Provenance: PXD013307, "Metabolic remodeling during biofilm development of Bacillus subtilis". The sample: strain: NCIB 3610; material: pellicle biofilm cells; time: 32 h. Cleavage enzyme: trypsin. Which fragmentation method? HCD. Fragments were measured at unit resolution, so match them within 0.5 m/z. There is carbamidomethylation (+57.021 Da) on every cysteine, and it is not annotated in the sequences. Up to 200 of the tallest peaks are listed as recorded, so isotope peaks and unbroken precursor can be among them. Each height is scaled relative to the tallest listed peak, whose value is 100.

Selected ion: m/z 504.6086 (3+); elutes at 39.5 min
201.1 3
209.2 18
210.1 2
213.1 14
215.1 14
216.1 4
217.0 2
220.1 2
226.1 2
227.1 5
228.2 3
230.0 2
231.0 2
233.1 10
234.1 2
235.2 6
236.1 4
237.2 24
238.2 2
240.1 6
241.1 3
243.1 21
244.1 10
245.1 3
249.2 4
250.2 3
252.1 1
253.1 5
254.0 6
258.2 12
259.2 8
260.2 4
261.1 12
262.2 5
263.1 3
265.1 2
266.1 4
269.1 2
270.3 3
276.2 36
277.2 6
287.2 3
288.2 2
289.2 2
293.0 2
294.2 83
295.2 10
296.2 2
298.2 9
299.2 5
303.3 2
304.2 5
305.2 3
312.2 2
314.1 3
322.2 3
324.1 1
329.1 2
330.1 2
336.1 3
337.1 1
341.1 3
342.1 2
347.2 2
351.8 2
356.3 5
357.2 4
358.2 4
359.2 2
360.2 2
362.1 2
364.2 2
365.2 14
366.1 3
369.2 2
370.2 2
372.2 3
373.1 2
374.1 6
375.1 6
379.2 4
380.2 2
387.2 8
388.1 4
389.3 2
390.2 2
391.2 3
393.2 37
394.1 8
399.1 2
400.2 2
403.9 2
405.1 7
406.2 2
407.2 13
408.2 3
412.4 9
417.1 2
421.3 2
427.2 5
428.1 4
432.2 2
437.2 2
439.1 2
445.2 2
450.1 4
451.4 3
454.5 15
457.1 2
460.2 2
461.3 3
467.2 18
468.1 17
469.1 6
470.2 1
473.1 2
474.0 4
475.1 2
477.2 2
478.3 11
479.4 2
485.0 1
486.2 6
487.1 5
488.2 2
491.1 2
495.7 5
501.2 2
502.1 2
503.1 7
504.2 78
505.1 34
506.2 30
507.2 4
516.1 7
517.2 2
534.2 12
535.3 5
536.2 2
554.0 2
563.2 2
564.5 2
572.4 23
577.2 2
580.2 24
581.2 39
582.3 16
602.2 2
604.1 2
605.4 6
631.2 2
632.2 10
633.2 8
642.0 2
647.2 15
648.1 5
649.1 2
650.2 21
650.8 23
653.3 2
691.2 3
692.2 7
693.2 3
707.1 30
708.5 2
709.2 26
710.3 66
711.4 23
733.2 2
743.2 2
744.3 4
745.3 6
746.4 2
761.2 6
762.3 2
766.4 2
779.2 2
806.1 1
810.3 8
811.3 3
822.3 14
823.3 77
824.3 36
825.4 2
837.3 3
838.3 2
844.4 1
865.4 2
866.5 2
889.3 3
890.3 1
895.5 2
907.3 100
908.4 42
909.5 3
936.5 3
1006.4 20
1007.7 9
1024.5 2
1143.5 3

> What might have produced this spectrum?
VIGVHVPYIEEEK
Estimated confidence: confident

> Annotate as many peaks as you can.
* 213.1 = b(2)
* 258.2 = y(2)-H2O
* 276.2 = y(2)
* 294.2 = b(6)-H2O++
* 369.2 = b(4)
* 387.2 = y(3)-H2O
* 405.1 = y(3)
* 406.2 = y(3) iso1
* 454.5 = y(7)++
* 478.3 = a(5)
* 534.2 = y(4)
* 535.3 = y(4) iso1
* 572.4 = y(9)++
* 605.4 = b(6)
* 647.2 = y(5)
* 648.1 = y(5) iso1
* 650.8 = y(11)++
* 707.1 = y(12)++
* 810.3 = y(6)
* 811.3 = y(6) iso1
* 865.4 = b(8)
* 866.5 = b(8) iso1
* 907.3 = y(7)
* 908.4 = y(7) iso1
* 1006.4 = y(8)
* 1143.5 = y(9)

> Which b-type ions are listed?
b2, b4, b6 and b8.